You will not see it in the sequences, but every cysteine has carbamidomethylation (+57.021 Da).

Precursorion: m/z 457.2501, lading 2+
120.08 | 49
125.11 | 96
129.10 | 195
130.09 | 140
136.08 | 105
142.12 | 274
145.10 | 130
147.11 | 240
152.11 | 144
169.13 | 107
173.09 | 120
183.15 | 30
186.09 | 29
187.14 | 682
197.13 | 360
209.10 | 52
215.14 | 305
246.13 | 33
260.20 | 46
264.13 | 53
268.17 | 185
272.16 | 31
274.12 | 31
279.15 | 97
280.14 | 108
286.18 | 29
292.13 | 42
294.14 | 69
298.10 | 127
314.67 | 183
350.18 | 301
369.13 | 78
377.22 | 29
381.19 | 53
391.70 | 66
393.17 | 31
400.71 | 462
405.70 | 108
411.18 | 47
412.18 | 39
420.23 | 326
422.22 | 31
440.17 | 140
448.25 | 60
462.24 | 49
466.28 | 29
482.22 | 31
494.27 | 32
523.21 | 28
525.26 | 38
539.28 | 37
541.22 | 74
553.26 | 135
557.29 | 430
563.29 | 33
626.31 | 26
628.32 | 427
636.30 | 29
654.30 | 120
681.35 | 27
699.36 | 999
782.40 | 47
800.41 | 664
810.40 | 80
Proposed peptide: LTAAHCLK (prob. 98%)
Modified residues: only the fixed ones; Elemental formula: C39H68N12O11S; Monoisotopic mass: 912.4851 Da; Mass error: +0.6 ppm; Backbone bonds with an ion: 7 of 7; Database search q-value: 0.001; Precursor neutral mass: 912.486 Da; Cleavage: one end was not made by the enzyme; Stretches of unproven order: none
Matched peaks: 147.11 y1, 260.20 y2, 420.23 y3, 557.29 y4, 279.15 y4 2+, 628.32 y5, 314.67 y5 2+, 699.36 y6, 350.18 y6 2+, 800.41 y7, 400.71 y7 2+, 215.14 b2, 286.18 b3, 494.27 b5, 654.30 b6, 129.10 y1-H2O, 130.09 y1-NH3, 539.28 y4-H2O, 782.40 y7-H2O, 391.70 y7-H2O 2+, 197.13 b2-H2O, 268.17 b3-H2O, 187.14 a2, 466.28 a5, 626.31 a6, 448.25 parent-H2O 2+, 145.10 internal TA-CO, 173.09 internal TA, 209.10 internal AH, 246.13 internal CL-CO, 274.12 internal CL, 280.14 internal AAH, 298.10 internal HC, 369.13 internal AHC, 381.19 internal TAAH, 411.18 internal HCL, 440.17 internal AAHC, 482.22 internal AHCL

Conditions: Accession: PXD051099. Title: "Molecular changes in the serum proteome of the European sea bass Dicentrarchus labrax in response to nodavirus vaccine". The sample was sourced from Dicentrarchus labrax. The sample: material: blood serum. Digest: trypsin. Measured on Orbitrap Exploris 480.